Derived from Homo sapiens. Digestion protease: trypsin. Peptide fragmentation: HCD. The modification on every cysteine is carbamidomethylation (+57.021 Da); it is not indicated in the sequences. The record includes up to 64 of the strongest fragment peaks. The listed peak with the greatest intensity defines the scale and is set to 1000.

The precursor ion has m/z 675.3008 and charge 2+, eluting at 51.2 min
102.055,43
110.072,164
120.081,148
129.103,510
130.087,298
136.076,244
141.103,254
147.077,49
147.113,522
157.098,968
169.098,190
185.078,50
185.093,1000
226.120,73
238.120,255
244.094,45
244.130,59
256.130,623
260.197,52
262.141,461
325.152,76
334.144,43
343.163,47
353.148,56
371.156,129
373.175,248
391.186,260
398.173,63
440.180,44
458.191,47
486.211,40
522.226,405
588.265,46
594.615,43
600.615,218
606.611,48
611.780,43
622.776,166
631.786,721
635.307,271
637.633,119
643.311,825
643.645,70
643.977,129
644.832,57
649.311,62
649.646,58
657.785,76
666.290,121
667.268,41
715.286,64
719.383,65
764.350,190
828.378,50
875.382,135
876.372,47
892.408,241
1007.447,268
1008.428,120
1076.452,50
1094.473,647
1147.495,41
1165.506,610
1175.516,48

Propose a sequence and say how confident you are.
SPASDQQ[Deamidated]LMEDK [98%]

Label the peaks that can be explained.
102.055 is imm. E; 129.103 is y1-18; 130.087 is y1-17; 141.103 is internal PA-28; 147.113 is y1; 157.098 is a2; 169.098 is internal PA; 185.093 is b2; 238.120 is b3-18; 244.094 is internal DQ; 244.130 is y2-18; 256.130 is b3; 262.141 is y2; 325.152 is b4-18; 343.163 is b4; 371.156 is internal PASD; 373.175 is y3-18; 391.186 is y3; 440.180 is b5-18; 458.191 is b5; 522.226 is y4; 622.776 is y11-18^2; 631.786 is y11^2; 635.307 is y5; 666.290 is prec-18^2; 715.286 is b7; 764.350 is y6; 828.378 is b8; 875.382 is y7-17; 892.408 is y7; 1007.447 is y8; 1076.452 is y9-18; 1094.473 is y9; 1147.495 is y10-18; 1165.506 is y10

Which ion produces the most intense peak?
m/z 185.093 is due to b2, that is, the first 2 residues (SP), charge 1+.

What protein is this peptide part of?
All-trans-retinol dehydrogenase [NAD(+)] ADH4 (ADH4, P08319), residues 121 to 132.